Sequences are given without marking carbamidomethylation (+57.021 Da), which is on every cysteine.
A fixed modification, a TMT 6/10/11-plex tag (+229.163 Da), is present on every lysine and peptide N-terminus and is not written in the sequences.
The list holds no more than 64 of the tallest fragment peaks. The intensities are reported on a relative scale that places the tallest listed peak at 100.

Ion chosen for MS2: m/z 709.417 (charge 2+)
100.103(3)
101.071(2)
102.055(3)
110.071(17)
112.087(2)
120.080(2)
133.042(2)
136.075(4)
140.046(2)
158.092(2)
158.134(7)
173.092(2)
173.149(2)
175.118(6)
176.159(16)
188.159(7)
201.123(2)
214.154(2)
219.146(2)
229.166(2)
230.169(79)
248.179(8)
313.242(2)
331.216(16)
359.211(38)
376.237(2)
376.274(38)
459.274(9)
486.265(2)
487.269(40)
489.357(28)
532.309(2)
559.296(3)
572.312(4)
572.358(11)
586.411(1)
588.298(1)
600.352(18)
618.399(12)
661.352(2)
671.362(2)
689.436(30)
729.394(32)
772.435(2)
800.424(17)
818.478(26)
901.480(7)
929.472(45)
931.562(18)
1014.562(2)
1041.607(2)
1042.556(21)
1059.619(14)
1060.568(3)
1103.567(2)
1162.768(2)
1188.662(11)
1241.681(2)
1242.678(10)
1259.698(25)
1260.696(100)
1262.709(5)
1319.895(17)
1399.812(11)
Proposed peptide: EQIEAEIK
Estimated probability: 99%
Next best: none found
Monoisotopic mass: 1416.8230 Da | Bonds covered: 7 of 7 | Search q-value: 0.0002 | From protein: Prefoldin subunit 4 (NEMVEDRAFT_v1g174565, A7SUS0) | Organism: Nematostella vectensis | Order not shown by the fragments: none
Matched peaks: {"101.07": "imm. Q", "102.06": "imm. E", "230.17": "whole tag", "331.22": "a1", "359.21": "b1", "376.27": "y1", "459.27": "a2", "487.27": "b2", "489.36": "y2", "572.36": "a3", "600.35": "b3", "618.40": "y3", "689.44": "y4", "729.39": "b4", "772.44": "a5", "800.42": "b5", "818.48": "y5", "901.48": "a6", "929.47": "b6", "931.56": "y6", "1014.56": "a7", "1041.61": "y7-18", "1042.56": "b7", "1059.62": "y7"}

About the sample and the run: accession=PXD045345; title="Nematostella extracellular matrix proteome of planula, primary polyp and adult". The sample originates from Nematostella vectensis. Recorded for this sample: material: decellularized mesoglea (extracellular matrix). Proteins were digested with trypsin. Spectra from Q Exactive.